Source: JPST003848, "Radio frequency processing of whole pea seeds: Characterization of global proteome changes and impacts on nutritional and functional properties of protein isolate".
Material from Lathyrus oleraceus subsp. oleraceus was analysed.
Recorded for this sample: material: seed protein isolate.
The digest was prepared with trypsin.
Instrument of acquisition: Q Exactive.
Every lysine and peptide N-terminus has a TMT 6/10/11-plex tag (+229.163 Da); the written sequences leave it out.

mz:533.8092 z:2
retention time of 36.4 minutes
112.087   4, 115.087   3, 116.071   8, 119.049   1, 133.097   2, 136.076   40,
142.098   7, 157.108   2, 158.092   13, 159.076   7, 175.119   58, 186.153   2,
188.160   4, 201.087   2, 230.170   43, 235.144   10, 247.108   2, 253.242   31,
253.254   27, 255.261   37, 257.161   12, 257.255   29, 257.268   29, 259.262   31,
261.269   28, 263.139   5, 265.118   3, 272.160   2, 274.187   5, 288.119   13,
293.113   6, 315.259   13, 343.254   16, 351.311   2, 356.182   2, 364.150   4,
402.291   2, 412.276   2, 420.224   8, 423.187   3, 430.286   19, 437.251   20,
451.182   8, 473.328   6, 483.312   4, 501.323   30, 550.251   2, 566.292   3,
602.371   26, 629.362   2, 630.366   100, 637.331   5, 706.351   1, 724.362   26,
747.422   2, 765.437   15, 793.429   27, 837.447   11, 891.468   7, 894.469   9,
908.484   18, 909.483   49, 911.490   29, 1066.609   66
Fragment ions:
mz,ion
175.119,y1
274.187,y2
437.251,y3
566.292,y4
637.331,y5
724.362,y6
343.254,b1
430.286,b2
501.323,b3
630.366,b4
793.429,b5
157.108,y1-H2O
158.092,y1-NH3
257.161,y2-NH3
420.224,y3-NH3
706.351,y6-H2O
412.276,b2-H2O
483.312,b3-H2O
315.259,a1
402.291,a2
473.328,a3
602.371,a4
765.437,a5
1066.609,p
159.076,int. SA
201.087,int. AE
235.144,int. YV-CO
263.139,int. YV
265.118,int. EY-CO
288.119,int. SAE
293.113,int. EY
364.150,int. AEY
451.182,int. SAEY
112.087,immonium R-NH3
136.076,immonium Y
230.170,intact tag
Peptide: LSAEYVR [99%]
Modifications: only the fixed ones
Chemical formula: C45[13C]4H80N11[15N]O14
Mass error: +1.6 ppm
Backbone bonds with an ion: 6 of 6
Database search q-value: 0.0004
Order not fixed by the main ion series: none